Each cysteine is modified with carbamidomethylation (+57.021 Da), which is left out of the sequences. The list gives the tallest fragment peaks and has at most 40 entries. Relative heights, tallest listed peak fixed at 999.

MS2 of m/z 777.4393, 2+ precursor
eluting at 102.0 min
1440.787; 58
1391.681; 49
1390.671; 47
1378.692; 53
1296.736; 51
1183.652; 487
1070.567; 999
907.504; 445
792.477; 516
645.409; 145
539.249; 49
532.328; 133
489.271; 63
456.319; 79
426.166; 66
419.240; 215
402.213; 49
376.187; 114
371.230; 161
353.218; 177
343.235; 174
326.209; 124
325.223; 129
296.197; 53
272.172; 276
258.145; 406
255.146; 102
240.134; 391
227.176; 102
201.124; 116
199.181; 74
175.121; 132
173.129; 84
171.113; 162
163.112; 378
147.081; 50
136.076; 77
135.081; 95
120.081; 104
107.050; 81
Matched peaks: 175.121: y1, 272.172: y2, 419.240: y3, 532.328: y4, 645.409: y5, 792.477: y6, 907.504: y7, 1070.567: y8, 1183.652: y9, 1296.736: y10, 1440.787: y12, 171.113: b2, 258.145: b3, 371.230: b4, 255.146: y2-NH3, 402.213: y3-NH3, 240.134: b3-H2O, 353.218: b4-H2O, 343.235: a4, 173.129: internal SL-CO, 199.181: internal LL-CO, 201.124: internal SL, 227.176: internal LL, 376.187: internal DFL, 426.166: internal YDF, 489.271: internal DFLL, 539.249: internal LYDF, 120.081: immonium F, 136.076: immonium Y
Peptide matches:
1) LGSLLYDFLLFPR (0.99)
Mods: none; Formula: C77H116N16O18; Monoisotopic mass: 1552.8654 Da; Error: -0.8 ppm; Explained intensity: 84%; Bonds covered: 12 of 12; Measured neutral mass: 1552.864 Da; Order not fixed by the main ion series: none

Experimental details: Organisms in this study: Bos taurus and Mus musculus. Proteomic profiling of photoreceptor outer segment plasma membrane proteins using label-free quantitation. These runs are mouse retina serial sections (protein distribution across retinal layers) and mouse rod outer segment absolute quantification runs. The sample: material: retina serial section; section number: 1. Enzyme used for proteolysis: trypsin. Note that the data were acquired on Q Exactive HF with HCD fragmentation.